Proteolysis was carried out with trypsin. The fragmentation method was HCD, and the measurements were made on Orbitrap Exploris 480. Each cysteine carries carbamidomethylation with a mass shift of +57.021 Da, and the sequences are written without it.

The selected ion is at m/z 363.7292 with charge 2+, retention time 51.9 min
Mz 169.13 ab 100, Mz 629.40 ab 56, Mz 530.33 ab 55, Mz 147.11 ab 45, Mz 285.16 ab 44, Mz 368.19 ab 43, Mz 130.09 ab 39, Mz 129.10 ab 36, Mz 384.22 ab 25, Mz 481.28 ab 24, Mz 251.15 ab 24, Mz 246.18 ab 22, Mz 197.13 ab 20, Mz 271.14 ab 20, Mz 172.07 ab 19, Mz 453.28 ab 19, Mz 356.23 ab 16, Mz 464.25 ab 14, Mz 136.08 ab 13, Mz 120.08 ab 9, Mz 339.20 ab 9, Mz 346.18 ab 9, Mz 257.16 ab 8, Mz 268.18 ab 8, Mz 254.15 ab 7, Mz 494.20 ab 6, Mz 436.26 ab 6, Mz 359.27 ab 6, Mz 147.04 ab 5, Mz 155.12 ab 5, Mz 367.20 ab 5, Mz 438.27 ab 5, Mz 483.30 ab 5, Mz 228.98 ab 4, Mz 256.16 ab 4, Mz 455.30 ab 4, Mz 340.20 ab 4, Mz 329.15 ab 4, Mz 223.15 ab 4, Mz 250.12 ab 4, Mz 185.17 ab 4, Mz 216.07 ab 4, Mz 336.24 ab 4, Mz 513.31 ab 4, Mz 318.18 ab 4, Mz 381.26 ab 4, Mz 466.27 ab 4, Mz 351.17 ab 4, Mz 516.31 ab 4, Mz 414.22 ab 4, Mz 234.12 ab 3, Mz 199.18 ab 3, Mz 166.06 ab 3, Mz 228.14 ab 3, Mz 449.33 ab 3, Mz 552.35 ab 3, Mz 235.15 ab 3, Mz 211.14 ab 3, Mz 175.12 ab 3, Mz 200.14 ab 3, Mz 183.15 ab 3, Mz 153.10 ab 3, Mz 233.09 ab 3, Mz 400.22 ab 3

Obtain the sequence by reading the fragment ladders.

A neutral mass of 725.444 Da follows from the precursor at m/z 363.7292 with charge 2+.

From the C-terminus, the y series, with water plus one proton (19.018) as its origin:
y1 147.11: +128.09 = K
y2 246.18: +99.07 = V
y3 359.27: +113.09 = L/I
y5 530.33: +171.06 = a gap that could be G + N
y6 629.40: +99.07 = V
Spacing between the final y ion and MH+: 97.05 = P

We read the b series from the N-terminus, starting from a proton (1.007):
b2 197.13: +196.12 = a gap that could be P + V
b3 254.15: +57.02 = G
b4 368.19: +114.04 = N
b5 481.28: +113.09 = L/I
MH+ - H2O - last b ion: 227.16 = a gap that could be K + V

The peptide that matches is PVGNLVK, with a calculated mass of 725.444 Da. The masses do not tell L from I, so that choice is not read from the ladders.

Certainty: 99%
Ion assignments:
129.10  y1-H2O
130.09  y1-NH3
147.11  y1
169.13  a2
172.07  internal-GN
197.13  b2
200.14  internal-NL-CO
228.14  internal-NL
246.18  y2
254.15  b3
271.14  internal-VGN
285.16  internal-GNL
340.20  a4
351.17  b4-NH3
359.27  y3
368.19  b4
384.22  internal-VGNL
453.28  a5
455.30  y4-H2O
464.25  b5-NH3
481.28  b5
513.31  y5-NH3
530.33  y5
629.40  y6